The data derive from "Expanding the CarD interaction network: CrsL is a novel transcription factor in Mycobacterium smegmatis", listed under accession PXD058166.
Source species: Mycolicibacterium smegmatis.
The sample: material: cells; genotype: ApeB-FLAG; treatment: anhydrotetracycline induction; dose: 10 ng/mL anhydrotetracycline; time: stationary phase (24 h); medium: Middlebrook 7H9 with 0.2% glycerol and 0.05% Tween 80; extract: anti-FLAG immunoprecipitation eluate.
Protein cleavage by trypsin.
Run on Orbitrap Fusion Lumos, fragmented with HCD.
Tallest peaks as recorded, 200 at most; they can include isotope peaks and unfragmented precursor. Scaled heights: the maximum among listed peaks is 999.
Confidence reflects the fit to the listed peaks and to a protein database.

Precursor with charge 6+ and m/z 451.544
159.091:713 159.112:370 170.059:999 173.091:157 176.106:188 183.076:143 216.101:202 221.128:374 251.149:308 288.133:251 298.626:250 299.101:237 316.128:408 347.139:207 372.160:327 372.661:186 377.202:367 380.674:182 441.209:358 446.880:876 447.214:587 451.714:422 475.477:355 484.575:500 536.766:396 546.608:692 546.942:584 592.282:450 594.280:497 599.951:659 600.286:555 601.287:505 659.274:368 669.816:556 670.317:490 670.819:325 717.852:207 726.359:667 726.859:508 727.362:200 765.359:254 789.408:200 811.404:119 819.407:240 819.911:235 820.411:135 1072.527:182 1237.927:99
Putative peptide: WEAGNTFTC(cam)SVLHEGLHNHHTEK
P(correct): 0.90
Modified residues: carbamidomethylation on C9
Theoretical neutral mass: 2703.2248 Da
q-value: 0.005
Measured neutral mass: 2703.220 Da
Peptide ends: one end was not made by the enzyme
Order not fixed by the main ion series: W1-E2, A3-T6, F7-T8, S10-V11, H13-E14, G15-H17, N18-H20, T21-K23
Assignments:
mz,ion
159.091,imm W
251.149,int(LH)
288.133,a2
316.128,b2
347.139,int(C(cam)SV)
377.202,y3
446.880,y11+++
447.214,y11+++ M+1
484.575,y12+++
536.766,y9++
546.608,y14+++
546.942,y14+++ M+1
592.282,y10-H2O++
599.951,y15+++
600.286,y15+++ M+1
659.274,b6
669.816,y11++
670.317,y11++ M+1
670.819,y11++ M+2
717.852,y12-NH3++
726.359,y12++
726.859,y12++ M+1
727.362,y12++ M+2
765.359,y6
819.407,y14++
819.911,y14++ M+1
820.411,y14++ M+2
1072.527,y9